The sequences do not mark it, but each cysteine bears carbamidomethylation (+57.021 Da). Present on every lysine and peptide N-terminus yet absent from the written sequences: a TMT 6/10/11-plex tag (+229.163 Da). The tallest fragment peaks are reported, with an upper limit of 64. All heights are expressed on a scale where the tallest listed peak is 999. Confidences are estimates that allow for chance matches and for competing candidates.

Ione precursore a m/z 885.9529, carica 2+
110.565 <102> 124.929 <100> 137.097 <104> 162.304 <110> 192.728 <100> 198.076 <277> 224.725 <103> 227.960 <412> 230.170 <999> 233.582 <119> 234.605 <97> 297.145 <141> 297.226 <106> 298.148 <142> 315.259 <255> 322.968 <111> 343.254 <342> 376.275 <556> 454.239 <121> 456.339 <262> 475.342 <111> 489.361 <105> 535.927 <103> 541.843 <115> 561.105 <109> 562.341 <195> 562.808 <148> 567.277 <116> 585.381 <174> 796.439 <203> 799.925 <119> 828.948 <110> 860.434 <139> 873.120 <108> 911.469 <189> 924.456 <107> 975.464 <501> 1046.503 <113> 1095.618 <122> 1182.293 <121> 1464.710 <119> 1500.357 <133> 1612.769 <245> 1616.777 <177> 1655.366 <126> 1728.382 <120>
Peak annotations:
y1 +K: 376.275
y3 +GE: 562.341
y5 +AY: 796.439
y6 +D: 911.469
b1 +L: 343.254
b2 +L: 456.339
b3 +E: 585.381
b5 +CD: 860.434
b6 +D: 975.464
b7 +A: 1046.503
a1: 315.259
cleaved tag: 230.170
Peptide matches:
1. LLECDDAYGEK (high)
Modifications: only the fixed ones; Molecular formula: C71[13C]8H125N15[15N]2O26S; Monoisotopic mass: 1769.8911 Da; Error: +0.1 ppm; Intensity explained: 46%; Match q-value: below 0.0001; Protein match: Muscle-specific protein 300 kDa (Msp300, M9MRD1); Location: 3878-3888; Protein's organism: Drosophila melanogaster; Neutral mass: 1769.891 Da

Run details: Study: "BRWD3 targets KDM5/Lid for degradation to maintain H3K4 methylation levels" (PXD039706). Organism: Drosophila melanogaster. Sample conditions: material: embryos; time: 18-24 h after egg laying; extract: anti-HA immunoprecipitation; mixed conditions: BRWD3-HA IP and Oregon-R control IP, 3 replicates each. Protease for the digest: trypsin. Data were collected with HCD fragmentation on Orbitrap Fusion.